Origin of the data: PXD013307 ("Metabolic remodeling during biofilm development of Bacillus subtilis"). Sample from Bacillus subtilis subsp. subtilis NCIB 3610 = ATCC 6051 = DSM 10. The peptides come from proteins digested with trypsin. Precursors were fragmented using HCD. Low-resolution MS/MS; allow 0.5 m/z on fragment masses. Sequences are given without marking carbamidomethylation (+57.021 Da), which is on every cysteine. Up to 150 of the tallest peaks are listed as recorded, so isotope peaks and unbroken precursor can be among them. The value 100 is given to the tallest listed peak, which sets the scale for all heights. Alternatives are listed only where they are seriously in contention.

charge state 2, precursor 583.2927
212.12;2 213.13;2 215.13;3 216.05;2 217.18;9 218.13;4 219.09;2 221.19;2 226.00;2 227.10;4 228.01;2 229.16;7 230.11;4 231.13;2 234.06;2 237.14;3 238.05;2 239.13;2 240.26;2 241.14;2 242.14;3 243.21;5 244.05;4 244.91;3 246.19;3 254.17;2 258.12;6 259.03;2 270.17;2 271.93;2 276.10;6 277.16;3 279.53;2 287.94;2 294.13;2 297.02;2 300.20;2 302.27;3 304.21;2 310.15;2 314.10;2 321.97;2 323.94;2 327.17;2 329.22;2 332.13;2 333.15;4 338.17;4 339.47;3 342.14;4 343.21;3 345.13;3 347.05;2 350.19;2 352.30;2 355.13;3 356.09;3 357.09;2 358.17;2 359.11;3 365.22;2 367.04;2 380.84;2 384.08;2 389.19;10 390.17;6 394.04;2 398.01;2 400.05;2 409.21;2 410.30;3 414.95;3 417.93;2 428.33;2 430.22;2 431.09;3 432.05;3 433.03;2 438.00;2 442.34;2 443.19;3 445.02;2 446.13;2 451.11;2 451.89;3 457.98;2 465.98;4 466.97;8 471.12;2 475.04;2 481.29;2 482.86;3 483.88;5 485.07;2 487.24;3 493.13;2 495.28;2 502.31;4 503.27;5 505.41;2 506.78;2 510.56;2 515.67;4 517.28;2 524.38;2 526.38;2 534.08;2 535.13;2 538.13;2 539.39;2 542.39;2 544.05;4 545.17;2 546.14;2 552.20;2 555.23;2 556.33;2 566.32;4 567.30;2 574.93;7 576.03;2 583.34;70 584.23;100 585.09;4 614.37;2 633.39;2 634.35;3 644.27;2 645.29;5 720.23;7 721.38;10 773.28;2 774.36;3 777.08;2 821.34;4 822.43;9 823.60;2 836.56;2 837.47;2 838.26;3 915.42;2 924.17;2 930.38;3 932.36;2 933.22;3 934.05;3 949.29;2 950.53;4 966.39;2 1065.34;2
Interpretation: TDQTSMILEK - 99%
Chemical formula: C48H84N12O19S
Error: +1.0 ppm
Intensity explained: 8%
Bond coverage: 7 of 9
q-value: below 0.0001
Taxon: Bacillus subtilis
Measured neutral mass: 1164.571 Da
Stretches of unproven order: T1-D2, E9-K10
Labelled peaks:
- 276.10: y2+
- 389.19: y3+
- 502.31: y4+
- 633.39: y5+
- 720.23: y6+
- 821.34: y7+
- 217.18: b2+
- 345.13: b3+
- 446.13: b4+
- 327.17: b3-H2O+